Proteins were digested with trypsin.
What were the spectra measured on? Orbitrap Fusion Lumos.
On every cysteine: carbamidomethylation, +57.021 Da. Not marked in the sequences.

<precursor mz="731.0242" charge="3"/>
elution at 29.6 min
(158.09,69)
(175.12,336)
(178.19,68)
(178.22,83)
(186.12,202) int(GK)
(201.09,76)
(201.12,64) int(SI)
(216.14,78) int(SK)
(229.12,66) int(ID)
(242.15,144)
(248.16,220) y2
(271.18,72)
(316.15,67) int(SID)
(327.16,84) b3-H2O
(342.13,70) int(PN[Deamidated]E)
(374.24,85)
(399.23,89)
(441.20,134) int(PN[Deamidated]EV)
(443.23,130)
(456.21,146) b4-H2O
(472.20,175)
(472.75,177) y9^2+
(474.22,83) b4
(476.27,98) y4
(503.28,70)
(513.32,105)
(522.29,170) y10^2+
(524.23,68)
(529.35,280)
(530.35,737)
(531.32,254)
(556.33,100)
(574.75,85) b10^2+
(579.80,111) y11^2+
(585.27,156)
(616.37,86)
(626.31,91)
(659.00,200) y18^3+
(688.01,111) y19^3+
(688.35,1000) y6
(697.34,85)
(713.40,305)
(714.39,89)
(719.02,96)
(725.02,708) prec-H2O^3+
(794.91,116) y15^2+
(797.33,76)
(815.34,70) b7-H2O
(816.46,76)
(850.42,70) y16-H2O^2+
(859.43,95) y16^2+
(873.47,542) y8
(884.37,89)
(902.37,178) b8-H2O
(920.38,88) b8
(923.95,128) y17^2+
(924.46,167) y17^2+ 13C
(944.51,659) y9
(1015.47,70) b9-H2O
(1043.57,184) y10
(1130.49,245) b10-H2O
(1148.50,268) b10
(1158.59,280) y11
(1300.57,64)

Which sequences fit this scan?
ESKEEETSIDVAGKPN[Deamidated]EVTK (confidence 98%)